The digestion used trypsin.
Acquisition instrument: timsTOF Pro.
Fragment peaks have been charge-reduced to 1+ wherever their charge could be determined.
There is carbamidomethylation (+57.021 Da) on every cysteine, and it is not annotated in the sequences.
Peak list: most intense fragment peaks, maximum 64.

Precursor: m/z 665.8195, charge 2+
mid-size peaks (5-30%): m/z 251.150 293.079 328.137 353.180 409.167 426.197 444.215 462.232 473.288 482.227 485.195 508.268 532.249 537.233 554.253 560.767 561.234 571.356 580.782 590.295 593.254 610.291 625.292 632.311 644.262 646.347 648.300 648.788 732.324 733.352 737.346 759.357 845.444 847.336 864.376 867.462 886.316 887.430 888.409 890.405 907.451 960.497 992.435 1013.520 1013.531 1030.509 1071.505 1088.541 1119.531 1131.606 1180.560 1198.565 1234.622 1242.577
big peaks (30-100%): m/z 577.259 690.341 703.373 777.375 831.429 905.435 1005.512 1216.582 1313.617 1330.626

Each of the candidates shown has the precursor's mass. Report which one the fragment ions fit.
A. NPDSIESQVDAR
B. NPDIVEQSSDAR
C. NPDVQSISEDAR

C fits best. Matched fragment ions of the b and y series: 2 for A, 2 for B and 8 for C.

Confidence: probable
Fragment ions: 426.197 -> b4+, 444.215 -> y8-H2O++, 537.233 -> b5-NH3+, 554.253 -> b5+, 577.259 -> y5+, 690.341 -> y6+, 737.346 -> b7-NH3+, 759.357 -> y7-H2O+, 777.375 -> y7+, 887.430 -> y8-H2O+, 888.409 -> y8-NH3+, 905.435 -> y8+, 1119.531 -> y10+, 1198.565 -> y11-H2O+, 1216.582 -> y11+, 1330.626 -> precursor+